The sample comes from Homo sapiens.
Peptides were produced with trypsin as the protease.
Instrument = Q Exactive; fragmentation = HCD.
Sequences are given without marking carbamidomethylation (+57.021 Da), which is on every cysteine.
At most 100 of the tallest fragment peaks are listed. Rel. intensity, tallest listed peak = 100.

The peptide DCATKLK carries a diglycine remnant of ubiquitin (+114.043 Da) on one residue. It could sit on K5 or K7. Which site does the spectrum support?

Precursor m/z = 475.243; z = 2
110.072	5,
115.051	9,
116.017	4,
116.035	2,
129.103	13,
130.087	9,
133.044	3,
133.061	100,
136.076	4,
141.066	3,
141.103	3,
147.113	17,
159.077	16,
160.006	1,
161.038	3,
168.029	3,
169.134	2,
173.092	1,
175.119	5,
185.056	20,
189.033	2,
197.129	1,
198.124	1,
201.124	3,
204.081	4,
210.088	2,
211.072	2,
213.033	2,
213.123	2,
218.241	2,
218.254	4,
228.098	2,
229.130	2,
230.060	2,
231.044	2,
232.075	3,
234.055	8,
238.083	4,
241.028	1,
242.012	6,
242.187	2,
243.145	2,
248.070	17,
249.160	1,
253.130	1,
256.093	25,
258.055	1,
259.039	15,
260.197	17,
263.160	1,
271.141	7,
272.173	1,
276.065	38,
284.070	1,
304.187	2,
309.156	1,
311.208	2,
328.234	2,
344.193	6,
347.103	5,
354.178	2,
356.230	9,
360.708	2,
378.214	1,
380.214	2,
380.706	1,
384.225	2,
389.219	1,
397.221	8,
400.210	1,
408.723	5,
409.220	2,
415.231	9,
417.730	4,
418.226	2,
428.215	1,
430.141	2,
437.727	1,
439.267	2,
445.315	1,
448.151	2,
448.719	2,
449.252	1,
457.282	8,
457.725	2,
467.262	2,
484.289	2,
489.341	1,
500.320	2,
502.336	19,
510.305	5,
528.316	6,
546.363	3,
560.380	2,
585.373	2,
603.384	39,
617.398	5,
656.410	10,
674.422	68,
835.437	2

Site assignment: K5 (DCATK(gg)LK). The evidence from y1 at 147.113 and y2 at 260.197 fits K5 and not K7.

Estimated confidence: 0.99
Fragment matches:
147.113: y1
260.197: y2
502.336: y3
603.384: y4
674.422: y5
417.730: y6^2
276.065: b2
347.103: b3
448.151: b4
129.103: y1-H2O
130.087: y1-NH3
242.187: y2-H2O
585.373: y4-H2O
656.410: y5-H2O
408.723: y6-H2O^2
409.220: y6-NH3^2
258.055: b2-H2O
430.141: b4-H2O
248.070: a2
397.221: int. ATK(gg)-H2O
415.231: int. ATK(gg)
528.316: int. ATK(gg)L
133.044: imm(C(cam))